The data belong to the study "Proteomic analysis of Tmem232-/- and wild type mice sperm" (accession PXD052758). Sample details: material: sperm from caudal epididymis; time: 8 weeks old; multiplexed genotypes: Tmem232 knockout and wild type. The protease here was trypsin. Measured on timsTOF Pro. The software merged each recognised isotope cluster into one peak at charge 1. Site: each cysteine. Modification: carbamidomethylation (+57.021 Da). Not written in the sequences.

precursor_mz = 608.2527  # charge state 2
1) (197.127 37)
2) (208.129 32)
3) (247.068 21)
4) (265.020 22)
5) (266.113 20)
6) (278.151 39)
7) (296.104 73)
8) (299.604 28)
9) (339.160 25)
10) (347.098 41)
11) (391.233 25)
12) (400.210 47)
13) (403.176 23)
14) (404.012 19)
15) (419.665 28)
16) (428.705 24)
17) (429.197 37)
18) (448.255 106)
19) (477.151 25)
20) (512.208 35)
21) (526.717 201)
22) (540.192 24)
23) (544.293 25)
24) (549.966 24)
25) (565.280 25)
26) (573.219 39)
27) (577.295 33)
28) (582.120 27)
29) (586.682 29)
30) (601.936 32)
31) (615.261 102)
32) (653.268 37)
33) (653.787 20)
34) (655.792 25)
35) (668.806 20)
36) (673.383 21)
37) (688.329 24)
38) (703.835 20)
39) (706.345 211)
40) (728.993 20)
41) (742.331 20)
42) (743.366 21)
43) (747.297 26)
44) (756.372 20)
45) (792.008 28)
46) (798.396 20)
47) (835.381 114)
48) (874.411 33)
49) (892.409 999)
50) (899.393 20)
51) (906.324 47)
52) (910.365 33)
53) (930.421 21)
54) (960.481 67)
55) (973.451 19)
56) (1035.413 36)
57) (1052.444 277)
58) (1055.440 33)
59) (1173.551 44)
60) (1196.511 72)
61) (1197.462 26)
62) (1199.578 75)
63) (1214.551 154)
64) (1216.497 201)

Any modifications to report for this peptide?
No modifications to list.

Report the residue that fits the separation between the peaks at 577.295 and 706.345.
The match is glutamate (E): gap 129.050, residue mass 129.043.

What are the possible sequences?
YCGEEEGLMK (high)

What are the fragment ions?
278.151 is y2, 391.233 is y3, 448.255 is y4, 577.295 is y5, 706.345 is y6, 835.381 is y7, 892.409 is y8, 1052.444 is y9, 526.717 is y9++, 688.329 is y6-H2O, 1035.413 is y9-NH3, 296.104 is a2, 347.098 is int. CGE, 429.197 is int. EEGL

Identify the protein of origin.
Thioredoxin domain-containing protein 16 (Txndc16, Q7TN22), residues 93 to 102.